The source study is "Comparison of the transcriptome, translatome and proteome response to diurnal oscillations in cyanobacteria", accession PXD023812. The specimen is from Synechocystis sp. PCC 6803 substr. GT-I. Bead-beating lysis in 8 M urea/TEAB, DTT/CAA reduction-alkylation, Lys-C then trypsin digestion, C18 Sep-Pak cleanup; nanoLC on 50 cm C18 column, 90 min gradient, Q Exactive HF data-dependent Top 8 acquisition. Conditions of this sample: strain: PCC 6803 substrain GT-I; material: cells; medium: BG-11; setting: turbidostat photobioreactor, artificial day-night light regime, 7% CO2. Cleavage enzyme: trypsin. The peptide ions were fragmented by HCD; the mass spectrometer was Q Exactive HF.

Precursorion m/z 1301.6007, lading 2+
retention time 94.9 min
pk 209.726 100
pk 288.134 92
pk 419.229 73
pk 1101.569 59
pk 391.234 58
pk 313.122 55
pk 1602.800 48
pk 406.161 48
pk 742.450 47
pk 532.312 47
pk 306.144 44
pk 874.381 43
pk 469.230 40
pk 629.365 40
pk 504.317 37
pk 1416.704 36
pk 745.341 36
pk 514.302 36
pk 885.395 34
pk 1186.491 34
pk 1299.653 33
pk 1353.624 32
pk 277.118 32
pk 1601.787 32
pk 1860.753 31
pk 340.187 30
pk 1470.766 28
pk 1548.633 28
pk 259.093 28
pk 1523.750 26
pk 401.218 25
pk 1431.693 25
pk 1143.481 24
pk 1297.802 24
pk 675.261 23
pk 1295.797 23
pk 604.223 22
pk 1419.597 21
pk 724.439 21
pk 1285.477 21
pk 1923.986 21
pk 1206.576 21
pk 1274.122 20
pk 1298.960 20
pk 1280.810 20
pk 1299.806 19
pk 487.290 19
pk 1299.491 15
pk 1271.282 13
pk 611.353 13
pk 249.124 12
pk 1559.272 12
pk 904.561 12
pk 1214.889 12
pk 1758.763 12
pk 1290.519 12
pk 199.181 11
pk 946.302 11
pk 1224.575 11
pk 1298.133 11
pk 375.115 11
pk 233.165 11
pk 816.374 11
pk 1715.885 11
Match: GTFILPLPEDFDAPLEEFEEYM
Confidence in the match: strong
Modified residues: none | Elemental formula: C122H172N22O39S | Theoretical neutral mass: 2601.1873 Da | Mass error: -0.2 ppm | Share of listed intensity explained: 47% | Cleavages seen: 7 of 21 | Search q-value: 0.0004 | Observed mass: 2601.187 Da | Stretches of unproven order: G1-F3, P8-A13, P14-E20, Y21-M22
Assigned peaks:
288.13 → b3-H2O
419.23 → b4
391.23 → a4
313.12 → y2
406.16 → internal-EEF
742.45 → b7
532.31 → b5
306.14 → b3
469.23 → internal-PLEE
629.37 → b6
504.32 → a5
1416.70 → b13
745.34 → internal-PLEEFE
514.30 → b5-H2O
1186.49 → y9
1860.75 → y15
340.19 → internal-LPE
401.22 → b4-H2O
675.26 → internal-PEDFDA
604.22 → internal-PEDFD
724.44 → b7-H2O
611.35 → b6-H2O